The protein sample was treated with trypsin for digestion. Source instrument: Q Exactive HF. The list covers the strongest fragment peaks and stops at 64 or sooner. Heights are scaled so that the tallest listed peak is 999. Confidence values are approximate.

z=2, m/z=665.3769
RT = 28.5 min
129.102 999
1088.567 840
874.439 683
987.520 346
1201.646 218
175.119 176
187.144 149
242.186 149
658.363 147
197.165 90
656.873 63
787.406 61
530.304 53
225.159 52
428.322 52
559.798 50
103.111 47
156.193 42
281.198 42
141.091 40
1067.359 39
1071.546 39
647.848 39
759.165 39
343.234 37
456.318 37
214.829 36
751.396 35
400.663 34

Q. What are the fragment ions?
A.
y1 +R 175.12
y4 +NIQ 530.30
y5 +Q 658.36
y6 +E 787.41
y7 +S 874.44
y8 +I 987.52
y9 +T 1088.57
y10 +L 1201.65
b2 +KL 242.19
b3 +T 343.23
b4 +I 456.32
y9-NH3 1071.55
b2-NH3 225.16
a4 428.32

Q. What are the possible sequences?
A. KLTISEQNIQR
Confidence in the match: 99%

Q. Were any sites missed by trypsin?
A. The sequence shows 1: after K1.

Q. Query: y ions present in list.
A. y1, y4, y5, y6, y7, y8, y9 and y10.

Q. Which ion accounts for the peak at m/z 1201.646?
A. Ion: y10. m/z: 1201.646. Corresponds to the last 10 residues (LTISEQNIQR), charge 1+.